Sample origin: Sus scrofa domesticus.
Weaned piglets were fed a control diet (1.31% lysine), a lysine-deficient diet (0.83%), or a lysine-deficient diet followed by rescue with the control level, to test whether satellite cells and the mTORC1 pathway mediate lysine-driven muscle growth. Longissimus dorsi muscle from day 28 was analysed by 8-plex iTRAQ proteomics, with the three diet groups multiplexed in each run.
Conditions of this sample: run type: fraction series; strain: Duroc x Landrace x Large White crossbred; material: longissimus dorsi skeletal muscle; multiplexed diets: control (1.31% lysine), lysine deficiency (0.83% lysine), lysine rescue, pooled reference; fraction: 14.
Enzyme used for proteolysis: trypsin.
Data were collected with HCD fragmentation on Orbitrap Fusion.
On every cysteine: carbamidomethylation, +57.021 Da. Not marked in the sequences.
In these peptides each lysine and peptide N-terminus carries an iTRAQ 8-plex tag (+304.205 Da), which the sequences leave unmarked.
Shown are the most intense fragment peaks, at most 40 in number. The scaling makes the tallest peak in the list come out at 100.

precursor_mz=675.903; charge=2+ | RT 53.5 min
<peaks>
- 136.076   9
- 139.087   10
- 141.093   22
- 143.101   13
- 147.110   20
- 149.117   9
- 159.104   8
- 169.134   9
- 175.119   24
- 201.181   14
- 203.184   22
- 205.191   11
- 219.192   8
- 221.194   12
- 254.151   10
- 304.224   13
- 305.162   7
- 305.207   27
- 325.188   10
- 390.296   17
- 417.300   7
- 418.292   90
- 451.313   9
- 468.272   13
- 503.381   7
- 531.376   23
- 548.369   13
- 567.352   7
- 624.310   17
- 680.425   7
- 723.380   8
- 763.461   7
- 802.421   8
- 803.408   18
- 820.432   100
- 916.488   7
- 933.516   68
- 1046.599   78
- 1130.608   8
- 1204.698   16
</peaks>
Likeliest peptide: ILPVGASSFR
Estimated confidence: near certain
Modified residues: only the fixed ones; Calculated mass: 1349.7974 Da; Intensity explained: 51%; Bond coverage: 5 of 9; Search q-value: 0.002; Peptide ends: one end was not made by the enzyme; Order not fixed by the main ion series: G5-F9
Peak labels: y1 175.12 | int(PVG) 254.15 | y2-NH3 305.16 | int(PVGA) 325.19 | b1 418.29 | a2 503.38 | b2 531.38 | y6 624.31 | y7 723.38 | y8-H2O 802.42 | y8-NH3 803.41 | y8 820.43 | y9-NH3 916.49 | y9 933.52